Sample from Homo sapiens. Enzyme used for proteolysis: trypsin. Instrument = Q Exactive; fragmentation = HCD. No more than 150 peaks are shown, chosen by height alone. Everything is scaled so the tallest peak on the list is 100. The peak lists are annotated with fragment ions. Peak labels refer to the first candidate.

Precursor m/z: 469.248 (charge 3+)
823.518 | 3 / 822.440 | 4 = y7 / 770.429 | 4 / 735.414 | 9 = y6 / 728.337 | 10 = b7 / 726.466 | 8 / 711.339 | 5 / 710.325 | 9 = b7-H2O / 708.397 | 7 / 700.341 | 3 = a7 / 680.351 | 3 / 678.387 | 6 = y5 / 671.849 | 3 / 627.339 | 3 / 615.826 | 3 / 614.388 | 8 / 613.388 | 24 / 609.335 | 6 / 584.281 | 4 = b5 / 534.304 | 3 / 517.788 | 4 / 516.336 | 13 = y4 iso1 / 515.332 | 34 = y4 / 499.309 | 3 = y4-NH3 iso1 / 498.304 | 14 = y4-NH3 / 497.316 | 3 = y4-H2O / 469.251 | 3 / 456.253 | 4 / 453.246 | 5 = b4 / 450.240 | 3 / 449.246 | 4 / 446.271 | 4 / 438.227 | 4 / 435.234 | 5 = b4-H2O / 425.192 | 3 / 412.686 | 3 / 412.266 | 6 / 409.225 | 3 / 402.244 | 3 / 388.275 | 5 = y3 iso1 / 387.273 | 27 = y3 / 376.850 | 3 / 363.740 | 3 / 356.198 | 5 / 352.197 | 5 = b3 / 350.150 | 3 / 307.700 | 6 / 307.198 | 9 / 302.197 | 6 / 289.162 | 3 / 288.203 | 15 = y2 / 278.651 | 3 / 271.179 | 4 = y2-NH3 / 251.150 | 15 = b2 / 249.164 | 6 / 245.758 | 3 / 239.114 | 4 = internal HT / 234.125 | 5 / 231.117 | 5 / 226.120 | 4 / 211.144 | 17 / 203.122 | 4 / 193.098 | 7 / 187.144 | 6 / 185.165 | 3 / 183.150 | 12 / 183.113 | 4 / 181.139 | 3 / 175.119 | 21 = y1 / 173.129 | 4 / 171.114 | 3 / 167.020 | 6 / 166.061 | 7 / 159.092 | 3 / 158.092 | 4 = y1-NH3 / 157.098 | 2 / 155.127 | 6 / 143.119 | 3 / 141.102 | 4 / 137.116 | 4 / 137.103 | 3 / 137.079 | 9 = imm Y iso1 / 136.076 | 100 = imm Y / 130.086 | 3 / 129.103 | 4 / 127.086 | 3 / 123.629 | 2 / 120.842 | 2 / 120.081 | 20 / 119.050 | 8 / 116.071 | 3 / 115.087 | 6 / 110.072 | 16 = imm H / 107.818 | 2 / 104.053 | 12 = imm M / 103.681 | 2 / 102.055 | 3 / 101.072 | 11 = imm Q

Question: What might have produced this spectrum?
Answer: {"IHTTMSGYQVLR": 0.99}